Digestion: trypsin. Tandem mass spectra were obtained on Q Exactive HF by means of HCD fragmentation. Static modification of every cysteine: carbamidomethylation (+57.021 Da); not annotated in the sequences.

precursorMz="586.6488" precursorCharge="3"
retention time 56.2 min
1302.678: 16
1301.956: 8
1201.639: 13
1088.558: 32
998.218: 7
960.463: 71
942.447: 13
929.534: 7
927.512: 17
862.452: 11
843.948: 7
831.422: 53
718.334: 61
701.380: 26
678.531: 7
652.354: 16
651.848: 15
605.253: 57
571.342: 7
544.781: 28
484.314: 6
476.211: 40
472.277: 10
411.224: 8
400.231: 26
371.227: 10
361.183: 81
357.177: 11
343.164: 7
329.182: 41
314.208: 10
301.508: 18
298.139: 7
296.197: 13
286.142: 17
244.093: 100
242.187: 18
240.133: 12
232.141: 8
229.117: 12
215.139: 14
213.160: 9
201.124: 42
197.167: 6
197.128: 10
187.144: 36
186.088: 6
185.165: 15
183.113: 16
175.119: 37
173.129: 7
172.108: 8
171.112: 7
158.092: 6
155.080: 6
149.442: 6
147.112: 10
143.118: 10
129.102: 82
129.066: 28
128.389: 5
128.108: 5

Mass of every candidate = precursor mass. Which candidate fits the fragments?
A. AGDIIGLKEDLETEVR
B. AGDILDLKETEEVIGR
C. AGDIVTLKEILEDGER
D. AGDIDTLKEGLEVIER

It is C, AGDIVTLKEILEDGER.

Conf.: 0.99
Interpreted peaks:
mz,ion
129.066,b2
158.092,y1-NH3
173.129,VT-CO internal
175.119,y1
183.113,VT-H2O internal
185.165,IV-CO internal
187.144,TL-CO internal
197.128,TL-H2O internal
201.124,VT internal
213.160,IV internal
215.139,TL internal
229.117,DI internal
242.187,LK internal
244.093,b3
286.142,GDI internal
296.197,IVT-H2O internal
314.208,IVT internal
329.182,a4
357.177,b4
361.183,y3
371.227,LKE internal
472.277,TLKE internal
476.211,y4
484.314,LKEI internal
544.781,y9^2
605.253,y5
651.848,y11^2
652.354,y11^2 M+1
701.380,y12^2
718.334,y6
831.422,y7
843.948,y15^2
927.512,b9
942.447,y8-H2O
960.463,y8
1088.558,y9
1201.639,y10
1302.678,y11